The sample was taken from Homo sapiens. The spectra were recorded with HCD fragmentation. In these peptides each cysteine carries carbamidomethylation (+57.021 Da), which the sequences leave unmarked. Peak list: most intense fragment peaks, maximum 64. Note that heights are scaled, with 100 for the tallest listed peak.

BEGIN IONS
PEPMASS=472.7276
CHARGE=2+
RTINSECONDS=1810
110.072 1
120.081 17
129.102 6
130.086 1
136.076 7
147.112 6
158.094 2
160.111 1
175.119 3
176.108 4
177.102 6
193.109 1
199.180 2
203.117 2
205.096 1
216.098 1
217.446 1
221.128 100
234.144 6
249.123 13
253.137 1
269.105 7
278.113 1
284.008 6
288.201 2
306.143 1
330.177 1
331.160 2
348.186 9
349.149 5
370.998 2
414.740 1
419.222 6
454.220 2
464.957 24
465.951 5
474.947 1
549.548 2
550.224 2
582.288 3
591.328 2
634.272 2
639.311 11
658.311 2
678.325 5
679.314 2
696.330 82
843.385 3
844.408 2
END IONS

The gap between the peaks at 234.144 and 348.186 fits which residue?
A residue mass of 114.043, that of asparagine (N), matches the observed gap of 114.042.

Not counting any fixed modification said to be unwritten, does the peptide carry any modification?
No reportable modification.

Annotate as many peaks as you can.
y1 +K: 147.112
y2 +S: 234.144
y3 +N: 348.186
y4 +A: 419.222
y5 +Y: 582.288
y6 +G: 639.311
y7 +G: 696.330
b2 +TF: 249.123
b3 +G: 306.143
y1-H2O: 129.102
y1-NH3: 130.086
y3-H2O: 330.177
y3-NH3: 331.160
y7-H2O: 678.325
a2: 221.128
internal FG-CO: 177.102
internal FG: 205.096
internal GGY: 278.113
internal YAN: 349.149
imm(F): 120.081
imm(Y): 136.076

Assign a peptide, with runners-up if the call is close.
TFGGYANSK (very strong, 99%)

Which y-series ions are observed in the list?
y1, y2, y3, y4, y5, y6 and y7.

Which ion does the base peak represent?
You are looking at a2 at m/z 221.128, which corresponds to the first 2 residues (TF), charge 1+, minus CO.

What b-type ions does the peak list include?
b2 and b3.

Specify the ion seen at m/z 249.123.
That peak, m/z 249.123, is b2: the first 2 residues (TF), charge 1+.